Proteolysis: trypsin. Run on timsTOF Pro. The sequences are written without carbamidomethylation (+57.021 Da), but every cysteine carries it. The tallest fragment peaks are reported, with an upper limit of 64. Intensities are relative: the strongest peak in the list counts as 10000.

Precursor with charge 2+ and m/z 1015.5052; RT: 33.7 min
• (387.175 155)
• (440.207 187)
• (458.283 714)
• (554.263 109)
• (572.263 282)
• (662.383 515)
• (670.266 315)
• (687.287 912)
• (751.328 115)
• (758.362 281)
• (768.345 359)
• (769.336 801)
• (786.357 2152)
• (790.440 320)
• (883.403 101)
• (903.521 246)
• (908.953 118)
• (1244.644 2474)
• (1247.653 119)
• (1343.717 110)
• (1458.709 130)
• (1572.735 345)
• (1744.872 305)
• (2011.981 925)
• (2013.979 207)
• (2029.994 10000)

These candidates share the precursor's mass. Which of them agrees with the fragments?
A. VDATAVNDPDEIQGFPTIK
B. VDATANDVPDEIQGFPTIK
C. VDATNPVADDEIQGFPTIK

Which one? B, VDATANDVPDEIQGFPTIK. Matched ions (b and y): 8 for A, 10 for B and 6 for C.

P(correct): 99%
Peak identities: 440.207 (b5-H2O+); 572.263 (b6+); 662.383 (y6+); 670.266 (b7-NH3+); 687.287 (b7+); 758.362 (a8+); 768.345 (b8-H2O+); 769.336 (b8-NH3+); 786.357 (b8+); 790.440 (y7+); 883.403 (b9+); 903.521 (y8+); 1244.644 (y11+); 1343.717 (y12+); 1744.872 (y16+); 2029.994 (p+)